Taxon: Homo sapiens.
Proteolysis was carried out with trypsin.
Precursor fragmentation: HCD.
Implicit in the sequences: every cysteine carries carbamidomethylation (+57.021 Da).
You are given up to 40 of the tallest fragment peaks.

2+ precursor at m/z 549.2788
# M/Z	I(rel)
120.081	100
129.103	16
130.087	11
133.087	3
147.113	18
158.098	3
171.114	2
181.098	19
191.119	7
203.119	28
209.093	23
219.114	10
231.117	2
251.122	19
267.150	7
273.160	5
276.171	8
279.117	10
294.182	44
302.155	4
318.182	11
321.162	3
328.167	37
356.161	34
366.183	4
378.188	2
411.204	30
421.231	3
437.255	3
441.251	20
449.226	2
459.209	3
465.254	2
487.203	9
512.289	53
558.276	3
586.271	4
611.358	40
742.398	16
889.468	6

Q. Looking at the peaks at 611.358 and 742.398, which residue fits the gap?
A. The residue matching the gap of 131.040 is methionine (M), residue mass 131.040.

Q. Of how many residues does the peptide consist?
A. The peptide is 9 residues long.

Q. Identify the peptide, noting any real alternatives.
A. [-17.0265]-QPFMVAFFK
Certainty: firm

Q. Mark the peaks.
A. y1 = 147.113; y2 = 294.182; y3 = 441.251; y4 = 512.289; y5 = 611.358; y6 = 742.398; y7 = 889.468; b2 = 209.093; b3 = 356.161; b4 = 487.203; b5 = 586.271; y1-18 = 129.103; y1-17 = 130.087; y2-18 = 276.171; a2 = 181.098; a3 = 328.167; a4 = 459.209; a5 = 558.276; int(VA) = 171.114; int(AF-28) = 191.119; int(AF) = 219.114; int(MV) = 231.117; int(FM-28) = 251.122; int(FM) = 279.117; int(MVA) = 302.155; int(VAF) = 318.182; int(AFF) = 366.183; int(FMV) = 378.188; int(FMVA) = 449.226; int(VAFF) = 465.254; imm F = 120.081

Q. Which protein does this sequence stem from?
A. Bone morphogenetic protein 5 (BMP5, P22003), residues 298 to 306; the same sequence is also encoded elsewhere (other genes: 2).